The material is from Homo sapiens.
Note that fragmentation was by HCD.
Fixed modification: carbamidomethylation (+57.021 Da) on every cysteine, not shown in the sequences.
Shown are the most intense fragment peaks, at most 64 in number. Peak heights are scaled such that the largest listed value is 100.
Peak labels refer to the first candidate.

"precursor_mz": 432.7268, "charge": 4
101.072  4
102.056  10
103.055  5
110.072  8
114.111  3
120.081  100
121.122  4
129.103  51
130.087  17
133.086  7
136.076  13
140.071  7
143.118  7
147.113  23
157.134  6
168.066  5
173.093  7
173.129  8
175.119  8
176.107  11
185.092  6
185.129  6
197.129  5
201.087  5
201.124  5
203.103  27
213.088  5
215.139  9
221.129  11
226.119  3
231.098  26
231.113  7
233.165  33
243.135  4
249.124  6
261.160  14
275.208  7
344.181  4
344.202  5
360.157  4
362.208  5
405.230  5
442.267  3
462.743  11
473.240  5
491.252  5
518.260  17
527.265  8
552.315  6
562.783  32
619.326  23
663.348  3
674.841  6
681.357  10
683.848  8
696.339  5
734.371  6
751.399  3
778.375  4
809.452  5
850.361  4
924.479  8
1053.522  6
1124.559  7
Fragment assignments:
147.11 y1 +K
275.21 y2 +K
552.32 y4 +NY
681.36 y5 +E
809.45 y6 +K
405.23 y6^2
924.48 y7 +D
462.74 y7^2
1053.52 y8 +E
527.27 y8^2
1124.56 y9 +A
562.78 y9^2
619.33 y10^2 +L
683.85 y11^2 +E
734.37 y12^2 +T
261.16 b2 +LF
362.21 b3 +T
491.25 b4 +E
129.10 y1-H2O
130.09 y1-NH3
663.35 y5-H2O
518.26 y8-H2O^2
674.84 y11-H2O^2
473.24 b4-H2O
233.17 a2
157.13 internal LA-CO
173.09 internal AE-CO
185.13 internal LA
201.09 internal AE
203.10 internal TE-CO
213.09 internal TE-H2O
215.14 internal EL-CO
221.13 internal FT-CO
231.10 internal TE
231.11 internal FT-H2O
243.14 internal EL
249.12 internal FT
344.18 internal TEL
102.06 imm E
120.08 imm F
136.08 imm Y
Assignment: LFTELAEDKENYKK (prob. 99%)
PTMs: none | Elemental formula: C78H122N18O26 | Bonds covered: 11 of 13 | Measured neutral mass: 1726.878 Da | Residues the ladder does not order: L1-F2, N11-Y12